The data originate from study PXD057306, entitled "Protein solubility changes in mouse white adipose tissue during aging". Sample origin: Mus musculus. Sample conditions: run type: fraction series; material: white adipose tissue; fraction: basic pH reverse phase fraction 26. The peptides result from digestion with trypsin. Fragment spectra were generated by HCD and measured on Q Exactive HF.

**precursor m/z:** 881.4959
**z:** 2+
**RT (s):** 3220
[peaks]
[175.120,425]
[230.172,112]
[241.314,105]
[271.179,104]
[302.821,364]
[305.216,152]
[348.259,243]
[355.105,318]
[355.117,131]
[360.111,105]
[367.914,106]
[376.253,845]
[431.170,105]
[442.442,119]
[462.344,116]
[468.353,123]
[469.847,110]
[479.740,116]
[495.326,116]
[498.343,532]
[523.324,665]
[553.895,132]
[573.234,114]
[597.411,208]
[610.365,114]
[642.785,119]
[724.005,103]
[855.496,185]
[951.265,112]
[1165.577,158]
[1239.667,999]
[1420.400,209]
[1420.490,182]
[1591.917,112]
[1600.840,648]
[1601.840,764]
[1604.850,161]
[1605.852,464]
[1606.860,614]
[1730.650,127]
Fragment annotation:
y1 +R 175.120
y4 +PIL 498.343
y5 +V 597.411
y7 +EE 855.496
y11 1239.667
b1 +[TMTpro]-A 376.253
b2 +F 523.324
b8 1165.577
y2-NH3 271.179
a1 348.259
a2 495.326
tag ion 305.216
Peptide candidates: {"[TMTpro]-AFPGTEEEVPILR": 0.99}
Elemental formula: C74[13C]7H129N17[15N]2O24
Error: +7.9 ppm
Explained intensity: 44%
Bond coverage: 6 of 12
Taxon: Mus musculus
Neutral mass: 1760.977 Da
Order not shown by the fragments: P3-E6, P10-L12